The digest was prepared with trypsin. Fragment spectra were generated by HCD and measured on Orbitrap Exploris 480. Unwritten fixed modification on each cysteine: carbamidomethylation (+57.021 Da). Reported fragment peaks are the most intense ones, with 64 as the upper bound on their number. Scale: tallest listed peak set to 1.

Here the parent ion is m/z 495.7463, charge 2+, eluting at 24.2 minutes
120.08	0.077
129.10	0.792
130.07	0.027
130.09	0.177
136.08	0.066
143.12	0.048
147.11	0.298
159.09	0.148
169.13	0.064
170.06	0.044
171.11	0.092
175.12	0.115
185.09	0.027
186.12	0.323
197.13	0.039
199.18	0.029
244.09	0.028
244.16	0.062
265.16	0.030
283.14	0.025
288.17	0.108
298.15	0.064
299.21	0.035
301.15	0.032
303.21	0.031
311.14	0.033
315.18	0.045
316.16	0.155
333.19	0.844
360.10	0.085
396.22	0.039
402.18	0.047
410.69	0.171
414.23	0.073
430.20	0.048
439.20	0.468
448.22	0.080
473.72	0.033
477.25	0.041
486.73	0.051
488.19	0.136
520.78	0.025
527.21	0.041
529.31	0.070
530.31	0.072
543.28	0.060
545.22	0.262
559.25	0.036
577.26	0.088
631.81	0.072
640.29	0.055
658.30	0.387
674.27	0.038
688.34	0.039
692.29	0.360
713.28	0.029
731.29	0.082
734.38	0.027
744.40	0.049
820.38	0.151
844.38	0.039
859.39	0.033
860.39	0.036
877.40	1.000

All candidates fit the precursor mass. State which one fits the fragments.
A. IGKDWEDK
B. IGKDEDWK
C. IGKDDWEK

B, i.e. IGKDEDWK. Matches (b and y ions) = 11 for A, 15 for B and 11 for C.

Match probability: 99%
Annotation: y1 = 147.11 | y2 = 333.19 | y3 = 448.22 | y4 = 577.26 | y5 = 692.29 | y6 = 820.38 | y6^2 = 410.69 | y7 = 877.40 | y7^2 = 439.20 | b2 = 171.11 | b3 = 299.21 | b4 = 414.23 | b5 = 543.28 | b6 = 658.30 | b7 = 844.38 | y1-H2O = 129.10 | y1-NH3 = 130.09 | y2-H2O = 315.18 | y2-NH3 = 316.16 | y3-H2O = 430.20 | y4-H2O = 559.25 | y5-H2O = 674.27 | y6-NH3^2 = 402.18 | y7-H2O = 859.39 | b4-H2O = 396.22 | b6-H2O = 640.29 | a2 = 143.12 | internal GK = 186.12 | internal GKD = 301.15 | internal DED = 360.10 | internal KDED = 488.19 | imm W = 159.09 | y7-H2O 13C = 860.39